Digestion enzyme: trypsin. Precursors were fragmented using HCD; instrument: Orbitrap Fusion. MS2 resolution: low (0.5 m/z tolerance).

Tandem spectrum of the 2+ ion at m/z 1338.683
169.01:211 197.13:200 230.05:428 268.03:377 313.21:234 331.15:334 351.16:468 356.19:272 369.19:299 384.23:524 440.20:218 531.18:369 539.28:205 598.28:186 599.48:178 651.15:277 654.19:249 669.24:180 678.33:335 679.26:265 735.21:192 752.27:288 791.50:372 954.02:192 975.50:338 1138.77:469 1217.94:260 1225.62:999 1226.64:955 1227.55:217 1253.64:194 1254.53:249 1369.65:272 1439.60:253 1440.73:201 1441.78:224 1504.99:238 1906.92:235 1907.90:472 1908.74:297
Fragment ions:
* 384.23 = b4-H2O
* 230.05 = b2
* 791.50 = y7
* 531.18 = y5
* 975.50 = y9
* 678.33 = y6
* 331.15 = b3
* 752.27 = b8-H2O
* 651.15 = b7-H2O
* 356.19 = y3-NH3
* 1439.60 = y13
* 1906.92 = y17
* 313.21 = b3-H2O
* 1440.73 = y13 M+1
* 1253.64 = y11
* 954.02 = y17 2+
* 598.28 = b6
* 669.24 = b7
Peptide candidates:
  TQTAPVATPQELAN[Deamidated]YDAIIFGTPTR | 0.40